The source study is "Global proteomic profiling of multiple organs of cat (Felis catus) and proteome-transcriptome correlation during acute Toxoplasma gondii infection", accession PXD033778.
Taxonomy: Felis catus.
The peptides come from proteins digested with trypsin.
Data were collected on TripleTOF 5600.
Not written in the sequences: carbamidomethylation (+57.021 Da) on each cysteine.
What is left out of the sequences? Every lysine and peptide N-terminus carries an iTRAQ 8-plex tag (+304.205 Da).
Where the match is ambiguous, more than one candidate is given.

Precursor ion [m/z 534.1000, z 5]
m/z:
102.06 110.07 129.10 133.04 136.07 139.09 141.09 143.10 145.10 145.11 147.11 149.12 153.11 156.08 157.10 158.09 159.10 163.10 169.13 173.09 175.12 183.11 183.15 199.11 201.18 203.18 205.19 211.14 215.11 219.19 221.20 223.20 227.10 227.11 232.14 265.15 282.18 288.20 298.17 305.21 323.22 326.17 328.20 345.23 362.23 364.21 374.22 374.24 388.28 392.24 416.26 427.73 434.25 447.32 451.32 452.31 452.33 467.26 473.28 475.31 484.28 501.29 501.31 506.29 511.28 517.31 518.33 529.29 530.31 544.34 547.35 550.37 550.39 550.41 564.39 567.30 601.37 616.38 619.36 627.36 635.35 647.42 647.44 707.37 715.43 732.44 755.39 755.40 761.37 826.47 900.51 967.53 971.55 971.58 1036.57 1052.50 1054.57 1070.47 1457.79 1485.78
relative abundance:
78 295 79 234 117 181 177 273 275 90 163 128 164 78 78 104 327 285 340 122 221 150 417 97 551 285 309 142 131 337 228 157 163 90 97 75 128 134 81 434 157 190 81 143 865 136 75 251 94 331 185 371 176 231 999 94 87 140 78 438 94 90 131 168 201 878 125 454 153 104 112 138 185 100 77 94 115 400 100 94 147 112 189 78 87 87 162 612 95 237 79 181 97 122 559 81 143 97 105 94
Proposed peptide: GLCGSCNKPIAGQVVTALGR
Probability correct: 99%
Calculated monoisotopic mass: 2665.4617 Da | Error: +0.7 ppm | Intensity explained: 26% | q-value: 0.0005 | Protein: Solute carrier family 5 member 2 (SLC5A2, A0ABI7Y3G9) | Residues: 229-248 | Measured neutral mass: 2665.464 Da | Residues the ladder does not order: G4-K8, P9-I10, G12-V14
Fragment matches: [(517.31, "y5"), (362.23, "b1"), (475.31, "b2"), (616.38, "y6"), (826.47, "y8-NH3"), (133.04, "C(cam) immonium"), (447.32, "a2"), (175.12, "y1"), (416.26, "y4"), (967.53, "b13-H2O²⁺"), (635.35, "b3"), (345.23, "y3"), (467.26, "PIAGQ internal"), (215.11, "y2-NH3"), (282.18, "PIA internal"), (158.09, "y1-NH3"), (232.14, "y2"), (971.55, "y10"), (1485.78, "b8"), (328.20, "y3-NH3"), (900.51, "y9"), (707.37, "CNK internal")]